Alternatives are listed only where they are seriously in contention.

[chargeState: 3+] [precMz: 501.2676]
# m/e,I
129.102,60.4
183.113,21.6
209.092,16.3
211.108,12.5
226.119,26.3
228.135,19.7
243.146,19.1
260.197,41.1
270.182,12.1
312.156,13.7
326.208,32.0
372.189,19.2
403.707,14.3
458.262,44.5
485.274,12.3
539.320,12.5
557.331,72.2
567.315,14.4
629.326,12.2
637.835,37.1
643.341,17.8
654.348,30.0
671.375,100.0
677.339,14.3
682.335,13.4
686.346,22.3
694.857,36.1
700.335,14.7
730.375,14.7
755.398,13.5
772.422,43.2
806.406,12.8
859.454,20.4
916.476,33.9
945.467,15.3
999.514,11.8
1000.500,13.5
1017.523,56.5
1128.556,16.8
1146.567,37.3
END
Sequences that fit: no confident match

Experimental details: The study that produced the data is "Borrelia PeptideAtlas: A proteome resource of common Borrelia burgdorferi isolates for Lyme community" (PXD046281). This sample is of Borreliella burgdorferi origin. Sample conditions: run type: fraction series; strain: B31-5A4; extract: total proteome, high pH reversed-phase fractionation; fraction: fraction 14.